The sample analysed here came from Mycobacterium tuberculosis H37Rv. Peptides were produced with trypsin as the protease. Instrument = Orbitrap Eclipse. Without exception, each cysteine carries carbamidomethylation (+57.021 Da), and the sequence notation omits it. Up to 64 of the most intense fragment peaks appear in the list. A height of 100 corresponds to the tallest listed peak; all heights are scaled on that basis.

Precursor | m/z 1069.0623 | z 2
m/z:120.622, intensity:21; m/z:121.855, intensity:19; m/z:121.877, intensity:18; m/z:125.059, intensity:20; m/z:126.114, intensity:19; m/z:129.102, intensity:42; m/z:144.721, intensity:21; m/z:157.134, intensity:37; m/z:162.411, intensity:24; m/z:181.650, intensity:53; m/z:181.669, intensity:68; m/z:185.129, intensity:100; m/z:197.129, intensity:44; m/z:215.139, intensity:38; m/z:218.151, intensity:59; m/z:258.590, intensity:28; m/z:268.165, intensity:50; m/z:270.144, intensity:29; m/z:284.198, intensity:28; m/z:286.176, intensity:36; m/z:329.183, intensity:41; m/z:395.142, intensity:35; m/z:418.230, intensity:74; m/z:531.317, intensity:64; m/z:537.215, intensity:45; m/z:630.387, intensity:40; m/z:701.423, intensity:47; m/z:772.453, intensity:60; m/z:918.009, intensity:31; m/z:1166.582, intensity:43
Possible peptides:
* LAITSVDSLACAYAAVLAEAK, 90%
PTMs: only the fixed ones
Precursor error: -1.7 ppm
Cleavages seen: 8 of 20
Explained peaks: 129.102: y1-H2O | 157.134: a2 | 185.129: b2 | 197.129: IT-H2O internal | 215.139: IT internal | 218.151: y2 | 268.165: AIT-H2O internal | 284.198: AVL internal | 286.176: AIT internal | 329.183: y3-H2O | 395.142: CAY internal | 418.230: y4 | 531.317: y5 | 630.387: y6 | 701.423: y7 | 772.453: y8 | 1166.582: y11